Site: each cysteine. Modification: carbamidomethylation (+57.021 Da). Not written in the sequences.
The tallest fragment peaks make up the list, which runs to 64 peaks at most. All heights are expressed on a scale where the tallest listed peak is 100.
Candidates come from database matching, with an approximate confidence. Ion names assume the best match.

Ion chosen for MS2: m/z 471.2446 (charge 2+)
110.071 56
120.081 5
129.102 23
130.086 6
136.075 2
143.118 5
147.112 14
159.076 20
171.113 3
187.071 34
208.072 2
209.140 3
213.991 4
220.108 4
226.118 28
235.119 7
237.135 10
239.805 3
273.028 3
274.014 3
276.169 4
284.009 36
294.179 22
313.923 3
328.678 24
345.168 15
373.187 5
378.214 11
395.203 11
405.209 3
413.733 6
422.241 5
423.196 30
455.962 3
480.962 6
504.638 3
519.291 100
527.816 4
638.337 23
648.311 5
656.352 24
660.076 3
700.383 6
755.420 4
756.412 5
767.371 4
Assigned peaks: y4 519.291, imm(H) 110.071, b2 187.071, b4 423.196, int PQ 226.118, y5++ 328.678, y5 656.352, y1-H2O 129.102, y2 294.179, a2 159.076, y1 147.112, a4 395.203, y6++ 378.214, int VH 237.135, int HP 235.119, y7++ 413.733, y1-NH3 130.086, int PQF 373.187, y3 422.241, b6 648.311, imm(F) 120.081, int AV-CO 143.118, y6 755.420, y2-H2O 276.169, int VH-CO 209.140, y3-NH3 405.209, int AV 171.113
Candidate sequences:
  DAVHPQFK 99%
PTMs: none
Chemical formula: C43H64N12O12
Error: -2.1 ppm
Protein's organism: Homo sapiens

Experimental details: The sample comes from Homo sapiens. MS/MS fragmentation: HCD.